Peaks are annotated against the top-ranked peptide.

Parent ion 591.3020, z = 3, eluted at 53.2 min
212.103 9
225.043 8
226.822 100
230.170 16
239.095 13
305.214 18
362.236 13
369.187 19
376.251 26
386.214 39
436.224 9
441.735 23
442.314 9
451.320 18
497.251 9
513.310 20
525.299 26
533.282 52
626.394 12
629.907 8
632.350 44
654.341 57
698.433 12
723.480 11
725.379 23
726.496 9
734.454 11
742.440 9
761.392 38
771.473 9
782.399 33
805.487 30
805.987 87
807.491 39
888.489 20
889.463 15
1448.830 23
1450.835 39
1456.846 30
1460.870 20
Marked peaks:
intact tag 305.214
b1 362.236
y3-NH3 369.187
y3 386.214
y7-H2O++ 436.224
b2 525.299
y4 533.282
y5 632.350
b3 654.341
b4 725.379
y6 761.392
b5 782.399
Candidate: [TMTpro]-GYEAGTQEVFPNR
Confidence: 0.99
Also possible: none in contention
Modifications: a TMTpro tag on the N-terminus; Matched intensity: 37%; Bonds covered: 9 of 12; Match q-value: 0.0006; Taxon: Bdellovibrio bacteriovorus; Order not shown by the fragments: T6-Q7, P11-R13

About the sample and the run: The material is from Bdellovibrio bacteriovorus HD100. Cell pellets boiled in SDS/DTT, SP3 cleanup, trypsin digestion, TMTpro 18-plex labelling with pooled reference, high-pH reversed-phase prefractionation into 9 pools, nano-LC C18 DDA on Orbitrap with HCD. Sample details: strain: HD100 and K-12 MG1655; material: cell pellet; genotype: wild type; medium: Ca/HEPES buffer. Proteolysis: trypsin. Instrument = Orbitrap Fusion Lumos.